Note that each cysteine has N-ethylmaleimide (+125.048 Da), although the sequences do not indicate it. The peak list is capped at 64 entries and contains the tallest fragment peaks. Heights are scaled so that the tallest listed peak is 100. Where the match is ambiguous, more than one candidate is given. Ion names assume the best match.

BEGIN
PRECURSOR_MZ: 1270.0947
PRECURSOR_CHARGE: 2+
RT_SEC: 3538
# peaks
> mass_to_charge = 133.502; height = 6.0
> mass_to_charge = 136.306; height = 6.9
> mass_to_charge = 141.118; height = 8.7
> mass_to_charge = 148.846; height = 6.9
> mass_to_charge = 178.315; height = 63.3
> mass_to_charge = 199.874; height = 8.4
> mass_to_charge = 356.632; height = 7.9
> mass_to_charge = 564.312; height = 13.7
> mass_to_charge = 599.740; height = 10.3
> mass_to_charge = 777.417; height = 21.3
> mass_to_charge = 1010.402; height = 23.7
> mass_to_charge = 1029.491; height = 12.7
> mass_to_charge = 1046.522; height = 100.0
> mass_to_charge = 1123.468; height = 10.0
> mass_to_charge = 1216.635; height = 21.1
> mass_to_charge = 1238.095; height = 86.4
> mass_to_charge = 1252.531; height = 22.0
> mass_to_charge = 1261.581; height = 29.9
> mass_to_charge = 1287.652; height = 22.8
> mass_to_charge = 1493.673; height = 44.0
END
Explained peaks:
ion	m/z
y5	564.312
y7 +NV	777.417
y10 +PGD	1046.522
y12 +GL	1216.635
y13 +A	1287.652
b8	1010.402
b9 +L	1123.468
b10 +E	1252.531
b13 +AGL	1493.673
y10-17	1029.491
p-17^2	1261.581
Assignment: SVEM[Dioxidation]HHEQLEAGLPGDNVGFNVK (speculative)
Measured neutral mass: 2538.175 Da

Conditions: Organisms in this study: Yarrowia lipolytica and Rhodotorula toruloides. Experimental condition: strain: IFO0880; material: cells; method: label-free data-dependent acquisition, Orbitrap Fusion Lumos. Protease: trypsin. The data were collected using HCD fragmentation.